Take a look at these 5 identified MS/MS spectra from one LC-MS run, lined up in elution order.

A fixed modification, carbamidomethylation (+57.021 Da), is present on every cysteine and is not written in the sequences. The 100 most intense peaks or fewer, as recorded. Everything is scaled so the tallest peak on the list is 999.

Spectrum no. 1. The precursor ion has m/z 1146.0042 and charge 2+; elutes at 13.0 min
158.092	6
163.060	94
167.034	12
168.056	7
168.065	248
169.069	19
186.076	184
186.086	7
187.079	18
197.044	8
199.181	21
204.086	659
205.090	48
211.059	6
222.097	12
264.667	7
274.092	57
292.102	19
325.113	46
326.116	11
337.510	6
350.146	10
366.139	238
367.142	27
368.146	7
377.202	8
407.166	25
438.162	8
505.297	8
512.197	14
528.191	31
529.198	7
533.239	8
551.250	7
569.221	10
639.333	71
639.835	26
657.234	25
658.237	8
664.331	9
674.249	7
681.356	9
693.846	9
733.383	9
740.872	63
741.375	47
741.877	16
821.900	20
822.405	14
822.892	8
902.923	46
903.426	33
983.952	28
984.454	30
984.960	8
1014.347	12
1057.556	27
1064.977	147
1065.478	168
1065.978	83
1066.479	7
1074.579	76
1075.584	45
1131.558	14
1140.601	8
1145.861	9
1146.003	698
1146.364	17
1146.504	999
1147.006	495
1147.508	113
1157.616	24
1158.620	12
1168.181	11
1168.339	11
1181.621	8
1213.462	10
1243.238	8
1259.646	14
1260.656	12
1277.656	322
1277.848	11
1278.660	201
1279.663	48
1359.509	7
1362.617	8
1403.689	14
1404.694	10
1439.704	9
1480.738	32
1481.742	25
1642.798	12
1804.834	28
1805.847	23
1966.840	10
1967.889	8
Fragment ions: ox HexNAc-2H2O (168.065), ox HexNAc-2H2O M+1 (169.069), ox HexNAc-H2O (186.076), ox HexNAc-H2O M+1 (187.079), a2 (199.181), ox HexNAc (204.086), ox HexNAc M+1 (205.090), ox HexHexNAc (366.139), ox HexHexNAc M+1 (367.142), ox HexHexNAc M+2 (368.146), y3 (377.202), y4 (505.297), ox Hex2HexNAc (528.191), ox Hex2HexNAc M+1 (529.198), Y1++ (639.333), Y1++ M+1 (639.835), b6-NH3 (681.356), y6 (733.383), Y2++ (740.872), Y2++ M+1 (741.375), Y2++ M+2 (741.877), Y3++ (821.900), Y3++ M+1 (822.405), Y4++ (902.923), Y4++ M+1 (903.426), Y5++ (983.952), Y5++ M+1 (984.454), Y5++ M+2 (984.960), Y0 (1074.579), Y0 M+1 (1075.584), parent++ (1146.003), parent++ M+1 (1146.504), parent++ M+2 (1147.006), parent++ M+3 (1147.508), Y1 (1277.656), Y1 M+1 (1278.660), Y1 M+2 (1279.663), Y2 (1480.738), Y2 M+1 (1481.742), Y3 (1642.798), Y4 (1804.834), Y4 M+1 (1805.847)
Peptide: LIDNNKTEK carrying about 1216 Da of N-glycan of unsettled composition (confidence 90%)
Observed mass: 2289.994 Da

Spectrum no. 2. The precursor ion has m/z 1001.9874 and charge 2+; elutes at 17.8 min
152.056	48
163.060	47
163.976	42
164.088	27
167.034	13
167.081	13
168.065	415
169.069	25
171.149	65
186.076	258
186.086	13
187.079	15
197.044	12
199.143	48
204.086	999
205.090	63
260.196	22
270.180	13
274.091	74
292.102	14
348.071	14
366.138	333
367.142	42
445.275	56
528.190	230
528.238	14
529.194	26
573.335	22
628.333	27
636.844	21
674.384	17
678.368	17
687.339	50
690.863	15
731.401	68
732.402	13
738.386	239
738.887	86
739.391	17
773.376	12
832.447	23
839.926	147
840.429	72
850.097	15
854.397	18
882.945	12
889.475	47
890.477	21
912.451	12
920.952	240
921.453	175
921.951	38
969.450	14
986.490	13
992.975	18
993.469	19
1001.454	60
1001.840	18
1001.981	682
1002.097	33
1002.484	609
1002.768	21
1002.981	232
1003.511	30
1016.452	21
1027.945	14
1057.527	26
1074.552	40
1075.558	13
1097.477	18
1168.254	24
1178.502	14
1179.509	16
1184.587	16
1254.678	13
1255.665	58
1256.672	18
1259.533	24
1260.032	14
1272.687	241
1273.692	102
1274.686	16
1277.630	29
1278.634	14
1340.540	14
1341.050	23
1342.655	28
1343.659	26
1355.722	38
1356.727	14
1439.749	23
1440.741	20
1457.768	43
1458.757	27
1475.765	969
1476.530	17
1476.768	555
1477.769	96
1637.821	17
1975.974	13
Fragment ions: ox HexNAc-2H2O (168.065), ox HexNAc-2H2O M+1 (169.069), a2 (171.149), ox HexNAc-H2O (186.076), internal-AN (186.086), ox HexNAc-H2O M+1 (187.079), b2 (199.143), ox HexNAc (204.086), ox HexNAc M+1 (205.090), y2 (260.196), b3 (270.180), ox HexHexNAc (366.138), ox HexHexNAc M+1 (367.142), y4 (445.275), ox Hex2HexNAc (528.190), ox Hex2HexNAc M+1 (529.194), y5 (573.335), Y0++ (636.844), y6 (674.384), y7 (731.401), y7 M+1 (732.402), Y1++ (738.386), Y1++ M+1 (738.887), Y1++ M+2 (739.391), y8 (832.447), Y2++ (839.926), Y2++ M+1 (840.429), y9 (889.475), y9 M+1 (890.477), Y3++ (920.952), Y3++ M+1 (921.453), Y3++ M+2 (921.951), y10-NH3 (986.490), parent++ (1001.981), parent++ M+1 (1002.484), parent++ M+2 (1002.981), y11-NH3 (1057.527), y11 (1074.552), y11 M+1 (1075.558), Y0 (1272.687), Y0 M+1 (1273.692), Y0 M+2 (1274.686), Y1 (1475.765), Y1 M+1 (1476.768), Y1 M+2 (1477.769)
Peptide: VVANGTGTQGQLK plus an N-glycan near 730 Da; its composition is open (confidence 90%)
Observed mass: 2001.960 Da

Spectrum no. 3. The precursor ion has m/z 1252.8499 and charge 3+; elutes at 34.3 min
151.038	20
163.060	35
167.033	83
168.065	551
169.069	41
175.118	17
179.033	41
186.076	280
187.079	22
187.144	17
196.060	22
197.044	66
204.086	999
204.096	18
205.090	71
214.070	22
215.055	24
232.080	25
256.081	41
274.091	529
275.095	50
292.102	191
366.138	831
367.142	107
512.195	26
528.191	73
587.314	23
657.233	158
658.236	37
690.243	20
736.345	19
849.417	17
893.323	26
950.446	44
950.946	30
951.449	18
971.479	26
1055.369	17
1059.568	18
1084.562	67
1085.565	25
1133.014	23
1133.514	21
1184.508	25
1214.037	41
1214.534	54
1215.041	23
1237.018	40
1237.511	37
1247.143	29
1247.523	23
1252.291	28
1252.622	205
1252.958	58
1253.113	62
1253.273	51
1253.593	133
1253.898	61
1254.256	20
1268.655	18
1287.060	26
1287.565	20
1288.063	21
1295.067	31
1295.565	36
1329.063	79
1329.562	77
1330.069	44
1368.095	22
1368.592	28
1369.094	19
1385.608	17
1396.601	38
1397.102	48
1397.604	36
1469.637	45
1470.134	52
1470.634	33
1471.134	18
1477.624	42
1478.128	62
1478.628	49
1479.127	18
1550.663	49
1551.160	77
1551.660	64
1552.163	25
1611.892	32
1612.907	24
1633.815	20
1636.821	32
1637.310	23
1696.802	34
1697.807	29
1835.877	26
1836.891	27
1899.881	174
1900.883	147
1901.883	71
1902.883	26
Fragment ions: ox HexNAc-2H2O (168.065), ox HexNAc-2H2O M+1 (169.069), ox HexNAc-H2O (186.076), ox HexNAc-H2O M+1 (187.079), a2 (187.144), ox HexNAc (204.086), ox HexNAc M+1 (205.090), ox NeuAc-H2O (274.091), ox NeuAc-H2O M+1 (275.095), ox NeuAc (292.102), ox HexHexNAc (366.138), ox HexHexNAc M+1 (367.142), ox HexHexNAcFuc (512.195), ox Hex2HexNAc (528.191), ox HexHexNAcNeuAc (657.233), ox HexHexNAcNeuAc M+1 (658.236), Y1++ (950.446), Y1++ M+1 (950.946), Y1++ M+2 (951.449), Y3++ (1133.014), Y3++ M+1 (1133.514), y10 (1184.508), Y4++ (1214.037), Y4++ M+1 (1214.534), Y4++ M+2 (1215.041), Y5++ (1295.067), Y5++ M+1 (1295.565), Y0 (1696.802), Y0 M+1 (1697.807), Y1 (1899.881), Y1 M+1 (1900.883), Y1 M+2 (1901.883), Y1 M+3 (1902.883)
Peptide: TLLN(HexNAc4Hex5Fuc1NeuAc1)ASCDNMLM(ox)GIK (confidence 90%)
Mods: an N-glycan of composition HexNAc4Hex5Fuc1NeuAc1 on N4 and oxidation on M12 | Chemical formula: C148H250N24O81S3 | Error: -1.7 ppm | Observed mass: 3755.528 Da | Residues whose order the peaks leave open: T1-A5, S6-K15

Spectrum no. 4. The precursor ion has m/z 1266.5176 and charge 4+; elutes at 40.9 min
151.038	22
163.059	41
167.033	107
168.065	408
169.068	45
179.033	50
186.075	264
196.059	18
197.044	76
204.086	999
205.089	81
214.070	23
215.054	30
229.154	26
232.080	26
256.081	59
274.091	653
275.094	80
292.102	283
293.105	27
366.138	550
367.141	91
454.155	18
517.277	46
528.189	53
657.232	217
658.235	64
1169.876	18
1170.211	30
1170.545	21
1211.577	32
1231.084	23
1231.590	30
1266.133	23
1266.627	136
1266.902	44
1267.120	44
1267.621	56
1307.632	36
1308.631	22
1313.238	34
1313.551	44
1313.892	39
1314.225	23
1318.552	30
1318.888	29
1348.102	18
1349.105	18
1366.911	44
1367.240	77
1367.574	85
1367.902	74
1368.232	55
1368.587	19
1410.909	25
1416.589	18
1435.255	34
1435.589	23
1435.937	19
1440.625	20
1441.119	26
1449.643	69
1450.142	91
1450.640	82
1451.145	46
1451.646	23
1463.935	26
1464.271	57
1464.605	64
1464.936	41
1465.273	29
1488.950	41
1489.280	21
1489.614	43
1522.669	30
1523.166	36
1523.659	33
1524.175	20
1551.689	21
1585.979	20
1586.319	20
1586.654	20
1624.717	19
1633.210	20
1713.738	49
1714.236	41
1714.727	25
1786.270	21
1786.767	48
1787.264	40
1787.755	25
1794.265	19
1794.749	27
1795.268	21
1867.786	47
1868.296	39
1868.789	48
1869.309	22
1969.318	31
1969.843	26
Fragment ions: ox HexNAc-2H2O (168.065), ox HexNAc-2H2O M+1 (169.068), ox HexNAc-H2O (186.075), ox HexNAc (204.086), ox HexNAc M+1 (205.089), ox NeuAc-H2O (274.091), ox NeuAc-H2O M+1 (275.094), ox NeuAc (292.102), ox NeuAc M+1 (293.105), ox HexHexNAc (366.138), ox HexHexNAc M+1 (367.141), y4 (517.277), ox Hex2HexNAc (528.189), ox HexHexNAcNeuAc (657.232), ox HexHexNAcNeuAc M+1 (658.235), Y0++ (1348.102), Y1++ (1449.643), Y1++ M+1 (1450.142), Y1++ M+2 (1450.640), Y1++ M+3 (1451.145), Y1+Fuc++ (1522.669), Y1+Fuc++ M+1 (1523.166), Y1+Fuc++ M+2 (1523.659), Y5++ (1794.265)
Peptide: ELPGVCNETMMALWEECKPCLK, glycosylated (about 2368 Da of glycan, composition uncertain) (confidence 90%)
Observed mass: 5062.041 Da

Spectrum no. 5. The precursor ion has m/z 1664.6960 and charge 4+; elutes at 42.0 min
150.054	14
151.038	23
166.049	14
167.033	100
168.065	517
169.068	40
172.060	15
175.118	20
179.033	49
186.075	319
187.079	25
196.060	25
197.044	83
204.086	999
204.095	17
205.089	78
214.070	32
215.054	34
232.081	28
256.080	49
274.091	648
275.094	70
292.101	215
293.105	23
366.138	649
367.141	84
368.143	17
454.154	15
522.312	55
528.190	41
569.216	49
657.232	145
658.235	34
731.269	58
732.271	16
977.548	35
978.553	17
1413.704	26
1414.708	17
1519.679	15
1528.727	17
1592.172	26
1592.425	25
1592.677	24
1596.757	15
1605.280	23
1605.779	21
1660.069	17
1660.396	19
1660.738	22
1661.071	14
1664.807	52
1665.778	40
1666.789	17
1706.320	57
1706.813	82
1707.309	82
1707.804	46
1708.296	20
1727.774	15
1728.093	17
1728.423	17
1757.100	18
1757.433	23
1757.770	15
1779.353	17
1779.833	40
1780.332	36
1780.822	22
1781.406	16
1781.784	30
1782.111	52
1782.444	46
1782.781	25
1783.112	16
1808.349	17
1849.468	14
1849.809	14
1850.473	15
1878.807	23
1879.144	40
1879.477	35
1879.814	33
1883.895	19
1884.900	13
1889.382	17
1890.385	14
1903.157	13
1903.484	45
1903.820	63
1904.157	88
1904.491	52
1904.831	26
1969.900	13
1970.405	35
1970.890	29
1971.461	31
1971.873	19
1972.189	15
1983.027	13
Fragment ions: ox HexNAc-2H2O (168.065), ox HexNAc-2H2O M+1 (169.068), y1 (175.118), ox HexNAc-H2O (186.075), ox HexNAc-H2O M+1 (187.079), ox HexNAc (204.086), ox HexNAc M+1 (205.089), ox NeuAc-H2O (274.091), ox NeuAc-H2O M+1 (275.094), ox NeuAc (292.101), ox NeuAc M+1 (293.105), ox HexHexNAc (366.138), ox HexHexNAc M+1 (367.141), ox HexHexNAc M+2 (368.143), y4 (522.312), ox Hex2HexNAc (528.190), ox HexHexNAcNeuAc (657.232), ox HexHexNAcNeuAc M+1 (658.235), y8 (977.548), y8 M+1 (978.553), y12 (1413.704), y12 M+1 (1414.708), y13 (1528.727), Y1++ (1706.320), Y1++ M+1 (1706.813), Y1++ M+2 (1707.309), Y1++ M+3 (1707.804), Y1+Fuc++ (1779.353), y16 (1883.895), y16 M+1 (1884.900), Y4++ (1969.900), Y4++ M+1 (1970.405), Y4++ M+2 (1970.890)
Peptide: INGTQICPNDLVAFHDFSSDLENVPHLR plus an N-glycan near 3447 Da; its composition is open (confidence 90%)
Observed mass: 6654.755 Da

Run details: Protease for the digest: trypsin. Fragmentation was carried out by HCD.